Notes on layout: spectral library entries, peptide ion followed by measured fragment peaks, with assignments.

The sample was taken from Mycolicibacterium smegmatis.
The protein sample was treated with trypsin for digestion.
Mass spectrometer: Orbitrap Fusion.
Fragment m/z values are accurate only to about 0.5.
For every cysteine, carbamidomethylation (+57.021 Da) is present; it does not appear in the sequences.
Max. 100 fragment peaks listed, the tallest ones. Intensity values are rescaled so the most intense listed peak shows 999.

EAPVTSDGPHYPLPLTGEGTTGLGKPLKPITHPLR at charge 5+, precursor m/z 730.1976
129.18 680
130.07 121
131.08 140
136.12 211 imm(Y)
141.21 105
155.06 289
159.05 305
169.16 999
170.09 136
173.12 552 a2
175.03 297 y1
183.14 901
184.15 133
185.16 118
186.22 294
187.18 327
197.14 462
198.16 126
201.13 316 b2
211.14 523
212.10 103
215.07 141
242.23 129
272.17 134
280.15 257 b3-H2O
288.17 146 y2
294.24 166
298.13 341 b3
299.19 161
312.18 197
339.22 233
351.23 150
379.28 134 b4-H2O or b8++
382.11 152
385.29 296 y3
386.27 190
396.43 477
412.08 118
417.48 437 y7++
470.57 134
477.65 303
478.41 280
481.32 197
482.12 135
522.35 143 y4
524.34 190
526.88 144
533.33 226
568.96 226
583.10 635
586.59 423 y10++
596.40 175
623.36 290 y5
657.39 176
658.39 192
678.98 270
680.10 243
681.46 152
692.09 191
736.27 210 y6
738.48 181
758.29 192
762.23 643 y22+++
764.05 596 y14++
814.67 669 y15++
815.62 286
833.51 873 y7
834.58 459 y7 13C
865.19 167 y16++
867.37 228
868.50 165
884.75 168
893.78 851 y17++
894.68 259
895.45 114
954.46 158
958.39 196 y18++ or y27-H2O+++
959.67 112
968.52 336
969.48 190
970.59 109
986.85 709 y19++
987.82 423
1028.75 234
1029.73 106
1037.38 941 y20++
1038.32 515
1067.46 116
1084.95 147
1094.41 226
1095.43 110
1097.50 165
1142.17 243 y22++
1142.91 418
1164.59 188
1165.58 131
1171.77 631 y10
1172.76 492 y10 13C
1173.79 206
1247.50 103 y24++
Certainty: 99%

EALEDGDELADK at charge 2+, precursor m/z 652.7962
129.19 381 y1-H2O
130.06 120
136.07 306
139.23 87
147.07 415 y1
149.09 227
149.92 88
154.95 342
157.15 127
159.10 250
169.07 87
171.09 90
173.11 686 a2
175.01 180
181.09 90
183.04 307 b2-H2O
185.18 358
197.25 107
198.14 134
199.01 190
200.05 91
201.13 858 b2
202.20 162
203.19 89
215.15 289
221.10 117
225.08 149
226.99 182
230.13 97
235.20 342
240.07 153
241.19 113
242.07 92
243.18 182
244.14 145
245.14 166 y2-NH3
261.15 228
262.21 387 y2
296.16 399 b3-H2O
314.20 177 b3
315.16 204 y3-H2O
333.15 694 y3
343.16 220
355.25 309
372.39 217
387.23 240
399.09 239
415.04 182
417.13 155
446.29 349 y4
452.67 145
461.11 144
486.37 199
501.99 144
503.17 144
515.45 135
527.89 195
530.19 174 a5
546.38 285
554.46 131
556.21 129
575.31 379 y5
576.37 220
623.30 206
625.47 242
631.20 486
655.92 192
690.58 285
711.32 146
747.28 465 y7
748.37 159 y7 13C
755.62 125
762.59 128
766.35 136
786.33 150
788.35 151
829.44 120
844.32 96
853.44 85
862.39 999 y8
863.27 121 y8 13C
885.41 103
886.97 125
915.42 103
921.29 132
925.45 100
957.38 101
958.62 104
973.34 531
991.51 763 y9
992.36 172 y9 13C
1022.47 105
1030.62 87
1031.80 84
1040.85 88
1062.70 87
1064.68 93
1104.47 212 y10
1148.61 100
1271.53 125
Certainty: 99%

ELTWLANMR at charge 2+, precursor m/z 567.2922
120.23 188
129.04 466
130.11 770
131.11 156
135.16 101
136.05 229
141.07 142
143.19 132
144.06 86
147.05 83
156.79 115
159.09 731 imm(W)
160.18 84
169.28 175
170.06 229
171.05 141
173.08 119
175.17 465 y1
176.17 105
184.12 77
185.04 535
186.28 103
187.10 419
193.05 117
195.04 116
197.12 282
199.27 294
201.04 205
207.03 69
211.11 85
213.08 78
215.17 999 a2
216.02 152
216.94 85
219.03 218
225.13 258 b2-H2O
225.94 109
227.12 167
228.09 158
229.04 140
229.99 129
232.12 79
241.22 100
243.08 96 b2
244.02 147
246.19 94 y4++
249.11 140
260.16 266
272.30 236
286.07 265
288.16 277 y2-H2O
298.30 153
301.23 242
326.17 184 b3-H2O
351.07 178
357.08 174
366.89 236
386.18 176
390.19 245
394.16 214
420.20 212 y3
457.55 421
466.24 266
481.24 258
483.79 232
491.24 635 y4
494.27 346
515.32 293
530.34 203 b4
544.15 207
545.27 186
604.29 961 y5
605.27 209 y5 13C
633.65 196
635.11 161
642.61 132
643.90 129
649.54 124
684.59 140
704.00 216
705.67 170
718.49 126
721.47 120
723.82 159
785.63 151
790.34 466 y6
791.27 277 y6 13C
811.82 98
814.79 84
849.15 102
858.43 75
874.33 122
883.38 87
891.49 387 y7
892.41 161 y7 13C
906.59 70
920.42 116
930.47 73
961.45 191
1075.60 77
Certainty: 99%

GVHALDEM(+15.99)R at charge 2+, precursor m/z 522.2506
129.20 531 a2
130.17 197
131.10 79
138.10 55
147.15 130
148.10 39
149.04 513
150.06 242
150.97 195
152.10 54
155.06 41
157.07 65
158.05 105
159.15 63
166.04 64
167.05 153
168.10 101
169.01 116
173.13 67
175.13 364 y1
178.02 40
180.12 76
181.10 126
185.15 95
186.15 76
195.18 68
198.14 42
199.15 142
200.28 37
201.12 46
209.15 358
213.25 47
214.26 60
216.15 61
217.26 190
220.16 38
221.15 131
222.07 54
223.06 176
224.10 282
225.09 194
226.08 97
227.17 61
228.13 46
230.11 37
231.15 114
233.14 49
234.23 68
236.95 78
240.14 56
241.10 93
242.13 80
246.37 39
247.12 37
249.12 36
276.15 558 b3-H2O
282.11 492
283.06 405
294.19 682 b3
300.07 599
301.02 597
302.01 467
347.06 347
348.00 338
351.86 186
365.20 249 b4
387.14 260
412.31 956
417.00 125
418.12 512
444.34 585 y7++
451.23 126 y3
472.64 223
490.28 326
502.25 241
512.65 119
566.23 178 y4
575.23 56 b6-H2O
591.39 44
593.46 67
615.33 636
616.27 75
617.37 44
637.48 60
660.56 49
671.41 54
679.31 257 y5
686.40 999
687.43 235
714.43 70
722.38 62 b7
732.41 55 y6-H2O
750.40 439 y6
751.35 83 y6 13C
783.33 53
785.45 116
786.31 58
823.39 156
850.39 87
887.55 87 y7
Certainty: 99%